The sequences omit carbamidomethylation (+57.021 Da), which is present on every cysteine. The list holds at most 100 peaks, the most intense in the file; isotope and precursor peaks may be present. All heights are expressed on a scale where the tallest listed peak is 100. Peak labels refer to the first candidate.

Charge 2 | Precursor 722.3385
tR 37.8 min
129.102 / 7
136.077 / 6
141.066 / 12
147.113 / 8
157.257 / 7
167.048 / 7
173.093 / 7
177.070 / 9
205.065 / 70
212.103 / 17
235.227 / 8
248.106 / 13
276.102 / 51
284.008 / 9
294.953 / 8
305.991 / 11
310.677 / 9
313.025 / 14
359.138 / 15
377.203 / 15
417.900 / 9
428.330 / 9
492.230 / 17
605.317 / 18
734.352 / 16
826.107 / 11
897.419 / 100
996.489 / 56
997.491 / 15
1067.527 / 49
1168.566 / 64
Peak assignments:
y1	147.113
y3	377.203
y4	492.230
y5	605.317
y6	734.352
y7	897.419
y8	996.489
y9	1067.527
y10	1168.566
b2	205.065
b3	276.102
y1-18	129.102
b2-64	141.066
b3-64	212.103
b4-18	359.138
a2	177.070
a3	248.106
internal AT	173.093
imm Y	136.077
y8 iso1	997.491
Interpretation: M(+15.99)GATAVYELDTEK
P(correct): 0.99
Formula: C61H98N14O24S | Monoisotopic mass: 1442.6599 Da | Share of listed intensity explained: 85% | Backbone bonds with an ion: 10 of 12 | From protein: E3 ubiquitin-protein ligase RNF113A (RNF113A, O15541) | Location: 114-126

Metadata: Species of origin: Homo sapiens. MS/MS fragmentation: HCD.